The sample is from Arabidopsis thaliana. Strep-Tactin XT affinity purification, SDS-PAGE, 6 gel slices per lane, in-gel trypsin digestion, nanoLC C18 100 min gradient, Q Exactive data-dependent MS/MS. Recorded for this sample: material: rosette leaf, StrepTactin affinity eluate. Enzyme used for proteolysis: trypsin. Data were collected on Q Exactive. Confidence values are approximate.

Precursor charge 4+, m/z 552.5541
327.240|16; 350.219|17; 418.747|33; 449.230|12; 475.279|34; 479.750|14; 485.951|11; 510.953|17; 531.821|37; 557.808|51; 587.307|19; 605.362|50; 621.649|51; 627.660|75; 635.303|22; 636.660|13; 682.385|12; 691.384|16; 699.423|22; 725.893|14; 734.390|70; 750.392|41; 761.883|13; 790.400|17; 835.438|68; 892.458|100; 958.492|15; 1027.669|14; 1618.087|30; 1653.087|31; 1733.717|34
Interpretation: VKVPNSDEEFLLHPATVRR [0.90]
Calculated monoisotopic mass: 2206.1859 Da
Precursor mass error: +0.7 ppm
Species: Arabidopsis thaliana
Stretches of unproven order: V1-V3, S6-E9, P14-R19
Peak labels: 699.423 -> y6, 350.219 -> y6^2, 418.747 -> y7^2, 475.279 -> y8^2, 531.821 -> y9^2, 605.362 -> y10^2, 835.438 -> y14^2, 892.458 -> y15^2, 627.660 -> y16^3, 327.240 -> b3, 725.893 -> y12-17^2